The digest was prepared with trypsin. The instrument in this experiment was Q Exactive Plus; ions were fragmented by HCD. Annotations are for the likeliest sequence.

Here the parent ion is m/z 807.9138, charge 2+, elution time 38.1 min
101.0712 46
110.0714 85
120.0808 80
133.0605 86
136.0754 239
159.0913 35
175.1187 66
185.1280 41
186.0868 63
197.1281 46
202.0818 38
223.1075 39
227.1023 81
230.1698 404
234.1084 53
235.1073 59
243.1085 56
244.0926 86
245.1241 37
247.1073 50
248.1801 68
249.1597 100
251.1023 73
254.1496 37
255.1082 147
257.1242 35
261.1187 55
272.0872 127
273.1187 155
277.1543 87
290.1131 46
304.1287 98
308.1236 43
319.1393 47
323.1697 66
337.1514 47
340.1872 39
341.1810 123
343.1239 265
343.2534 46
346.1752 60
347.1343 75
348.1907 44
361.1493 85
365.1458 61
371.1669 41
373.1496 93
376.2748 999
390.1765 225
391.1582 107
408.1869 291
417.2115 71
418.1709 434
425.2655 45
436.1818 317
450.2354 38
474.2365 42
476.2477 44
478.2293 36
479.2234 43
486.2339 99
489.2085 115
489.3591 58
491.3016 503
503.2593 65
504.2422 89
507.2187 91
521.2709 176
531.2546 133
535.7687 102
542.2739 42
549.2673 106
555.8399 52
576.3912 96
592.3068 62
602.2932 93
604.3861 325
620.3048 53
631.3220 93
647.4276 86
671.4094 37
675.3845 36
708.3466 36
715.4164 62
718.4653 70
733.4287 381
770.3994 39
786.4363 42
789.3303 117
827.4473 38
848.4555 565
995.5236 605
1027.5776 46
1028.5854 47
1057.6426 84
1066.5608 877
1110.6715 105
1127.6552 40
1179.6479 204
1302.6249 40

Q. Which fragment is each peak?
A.
  376.2748 y1 +K(tmt)
  491.3016 y2 +D
  604.3861 y3 +I
  733.4287 y4 +E
  848.4555 y5 +D
  995.5236 y6 +F
  1066.5608 y7 +A
  1179.6479 y8 +I
  186.0868 b3 +AGG
  273.1187 b4 +S
  436.1818 b5 +Y
  549.2673 b6 +I
  620.3048 b7 +A
  715.4164 y4-H2O
  255.1082 b4-H2O
  418.1709 b5-H2O
  531.2546 b6-H2O
  602.2932 b7-H2O
  101.0712 a2
  245.1241 a4
  408.1869 a5
  521.2709 a6
  592.3068 a7
  185.1280 internal IA
  202.0818 internal GGS
  223.1075 internal SY-CO
  249.1597 internal YI-CO
  251.1023 internal SY
  277.1543 internal YI
  290.1131 internal GSY-H2O
  308.1236 internal GSY
  348.1907 internal YIA
  365.1458 internal GGSY
  120.0808 Imm-F
  136.0754 Imm-Y
  230.1698 cleaved tag

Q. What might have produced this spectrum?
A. AGGSYIAFDEIDK(tmt)
P(correct): 99%

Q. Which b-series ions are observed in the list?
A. b3, b4, b5, b6 and b7.

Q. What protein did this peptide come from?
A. Elongation factor Tu (tuf, A0ABX6NCX7), residues 40 to 52.